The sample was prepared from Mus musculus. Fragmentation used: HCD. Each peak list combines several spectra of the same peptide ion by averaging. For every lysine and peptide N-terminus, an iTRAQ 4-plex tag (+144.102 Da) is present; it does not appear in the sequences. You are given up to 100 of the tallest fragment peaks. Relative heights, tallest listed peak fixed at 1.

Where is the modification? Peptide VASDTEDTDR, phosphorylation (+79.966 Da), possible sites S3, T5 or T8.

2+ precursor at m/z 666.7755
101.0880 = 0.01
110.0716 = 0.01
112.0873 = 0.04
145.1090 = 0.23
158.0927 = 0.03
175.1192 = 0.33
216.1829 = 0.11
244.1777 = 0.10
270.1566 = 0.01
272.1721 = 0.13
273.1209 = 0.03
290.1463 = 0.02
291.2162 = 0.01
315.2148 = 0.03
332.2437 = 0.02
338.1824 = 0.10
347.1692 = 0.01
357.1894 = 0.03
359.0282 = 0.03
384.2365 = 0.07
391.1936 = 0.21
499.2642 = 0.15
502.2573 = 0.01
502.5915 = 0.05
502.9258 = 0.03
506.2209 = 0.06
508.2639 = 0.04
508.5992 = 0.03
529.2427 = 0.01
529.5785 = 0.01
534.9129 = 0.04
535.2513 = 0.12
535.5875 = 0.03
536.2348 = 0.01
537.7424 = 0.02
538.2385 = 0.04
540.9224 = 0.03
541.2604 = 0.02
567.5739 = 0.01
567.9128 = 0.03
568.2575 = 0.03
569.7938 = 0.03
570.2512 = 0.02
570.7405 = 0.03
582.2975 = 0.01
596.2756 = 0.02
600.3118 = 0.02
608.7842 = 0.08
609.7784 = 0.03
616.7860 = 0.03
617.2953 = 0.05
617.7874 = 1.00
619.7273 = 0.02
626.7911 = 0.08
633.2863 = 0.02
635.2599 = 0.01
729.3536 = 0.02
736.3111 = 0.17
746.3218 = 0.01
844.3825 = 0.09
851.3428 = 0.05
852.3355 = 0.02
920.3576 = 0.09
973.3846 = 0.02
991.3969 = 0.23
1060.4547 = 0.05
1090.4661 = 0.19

So it is S3: VAS[Phospho]DTEDTDR. y6 at 736.3111 and y7 at 851.3428 will fit S3 but will not fit T5. The modification must be on S3, not on T8, to fit y3 at 391.1936, y4 at 506.2209 and y6 at 736.3111.

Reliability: 0.99
Ion assignments:
* 112.0873 = imm R-NH3
* 145.1090 = intact tag
* 158.0927 = y1-NH3
* 175.1192 = y1
* 216.1829 = a1
* 244.1777 = b1
* 273.1209 = y2-NH3
* 290.1463 = y2
* 315.2148 = b2
* 384.2365 = b3-H3PO4
* 391.1936 = y3
* 499.2642 = b4-H3PO4
* 506.2209 = y4
* 600.3118 = b5-H3PO4
* 617.7874 = precursor-H3PO4++
* 635.2599 = y5
* 729.3536 = b6-H3PO4
* 736.3111 = y6
* 844.3825 = b7-H3PO4
* 851.3428 = y7
* 852.3355 = y7 iso1
* 920.3576 = y8-H3PO4
* 991.3969 = y9-H3PO4
* 1060.4547 = b9-H3PO4